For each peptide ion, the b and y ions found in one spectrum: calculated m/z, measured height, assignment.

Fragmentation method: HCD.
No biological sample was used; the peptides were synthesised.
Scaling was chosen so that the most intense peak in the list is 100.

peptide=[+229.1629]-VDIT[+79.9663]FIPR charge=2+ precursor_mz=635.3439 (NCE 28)
175.12	12	y1+
272.17	100	y2+
329.24	7	b1+
385.26	11	y3+
444.27	27	b2+
532.32	33	y4+
557.35	7	b3+
826.42	3	y6+
885.43	2	b5+
941.45	2	y7+
998.52	28	b6+
1095.57	1	b7+

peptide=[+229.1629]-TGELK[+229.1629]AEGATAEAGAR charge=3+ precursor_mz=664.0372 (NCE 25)
175.12	16	y1+
331.22	6	b1+
374.21	66	y4+
494.32	18	b5++
517.28	14	b3+
529.83	12	b6++
574.29	3	y6+
594.36	46	b7++
622.87	7	b8++
658.38	64	b9++
675.34	5	y7+
680.87	4	y12++
708.91	9	b10++
737.41	28	y13++
744.43	9	b11++
746.38	3	y8+
803.40	22	y9+
808.95	100	b12++
830.45	12	y15++
844.47	11	b13++
872.98	13	b14++
908.50	24	b15++
932.44	6	y10+
1003.48	6	y11+

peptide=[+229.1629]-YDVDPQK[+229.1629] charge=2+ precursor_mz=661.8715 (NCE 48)
376.28	57	y1+
393.23	23	b1+
504.33	13	y2+
508.26	100	b2+
601.39	62	y3+
607.33	10	b3+
716.41	2	y4+
722.36	40	b4+
815.48	1	y5+

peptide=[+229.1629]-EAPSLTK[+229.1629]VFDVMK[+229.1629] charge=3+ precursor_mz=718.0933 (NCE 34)
359.21	46	b1+
376.28	31	y1+
430.25	51	b2+
507.32	21	y2+
593.37	41	b7++
606.38	77	y3+
614.33	7	b4+
642.90	37	b8++
662.91	7	y7++
713.43	34	y8++
716.43	17	b9++
721.41	22	y4+
727.42	9	b5+
773.95	100	b10++
823.48	16	b11++
862.02	31	y11++
868.48	24	y5+
897.53	22	y12++
967.55	10	y6+

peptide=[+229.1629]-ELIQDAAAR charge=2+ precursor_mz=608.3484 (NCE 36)
175.12	49	y1+
246.16	5	y2+
317.19	5	y3+
359.21	44	b1+
388.23	100	y4+
472.30	54	b2+
503.26	7	y5+
585.38	52	b3+
631.32	12	y6+
713.44	16	b4+
744.40	18	y7+
828.47	81	b5+
857.48	28	y8+
899.50	26	b6+
970.54	17	b7+

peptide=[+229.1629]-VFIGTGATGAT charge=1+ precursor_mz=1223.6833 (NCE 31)
329.24	54	b1+
349.17	2	y4+
476.31	100	b2+
578.28	1	y7+
589.39	67	b3+
635.30	3	y8+
646.41	34	b4+
747.46	25	b5+
748.38	2	y9+
804.48	29	b6+
875.52	33	b7+
895.45	2	y10+
976.57	18	b8+
1033.59	16	b9+
1104.63	18	b10+

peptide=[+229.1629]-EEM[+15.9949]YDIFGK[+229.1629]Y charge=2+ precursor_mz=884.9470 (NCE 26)
359.21	19	b1+
488.26	31	b2+
539.34	7	y2+
596.36	30	y3+
635.29	9	b3+
743.43	37	y4+
794.41	73	b9++
798.35	10	b4+
856.51	100	y5+
913.38	83	b5+
971.54	20	y6+
1026.47	16	b6+
1134.60	17	y7+
1173.53	13	b7+
1281.64	12	y8+
1410.68	18	y9+

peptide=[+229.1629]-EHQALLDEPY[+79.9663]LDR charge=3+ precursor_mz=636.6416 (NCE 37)
175.12	18	y1+
248.64	1	b2++
290.15	5	y2+
312.67	88	b3++
348.19	100	b4++
359.21	9	b1+
372.16	17	y5++
403.23	4	y3+
404.73	12	b5++
461.27	1	b6++
496.27	35	b2+
518.78	5	b7++
624.33	12	b3+
646.26	4	y4+
695.37	16	b4+
743.31	34	y5+
808.45	6	b5+
872.35	3	y6+
987.38	19	y7+
1036.56	2	b7+
1100.47	13	y8+
1213.55	3	y9+
1284.59	2	y10+

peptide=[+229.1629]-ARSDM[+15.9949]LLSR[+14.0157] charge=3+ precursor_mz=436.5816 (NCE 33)
189.13	15	y1+
195.13	1	y3++
229.16	6	b2++
272.67	3	b3++
276.17	13	y2+
301.21	2	b1+
330.19	100	b4++
389.25	30	y3+
403.71	4	b5++
460.25	3	b6++
502.33	16	y4+
516.79	5	b7++
560.31	3	b8++
649.37	6	y5+

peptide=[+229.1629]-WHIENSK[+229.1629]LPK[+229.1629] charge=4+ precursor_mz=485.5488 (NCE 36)
237.17	7	y2++
277.16	35	b2++
333.70	8	b3++
376.28	17	y1+
398.22	17	b4++
416.25	24	b1+
451.93	14	b7+++
455.24	8	b5++
472.34	12	y4++
473.33	82	y2+
489.62	4	b8+++
498.76	5	b6++
508.65	2	y9+++
515.85	17	y5++
553.31	100	b2+
572.88	49	y6++
586.41	9	y3+
637.40	59	y7++
666.39	5	b3+
677.39	5	b7++
693.94	10	y8++
733.93	2	b8++
795.44	3	b4+
909.48	1	b5+
996.51	1	b6+

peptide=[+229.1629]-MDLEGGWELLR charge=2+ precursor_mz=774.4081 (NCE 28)
175.12	52	y1+
288.20	4	y2+
361.21	27	b1+
401.29	36	y3+
476.24	100	b2+
589.32	15	b3+
716.41	6	y5+
718.36	44	b4+
830.45	49	y7+
832.41	19	b6+
959.49	12	y8+
1018.49	17	b7+
1072.58	60	y9+
1147.53	31	b8+
1187.61	19	y10+
1260.61	20	b9+
1373.70	19	b10+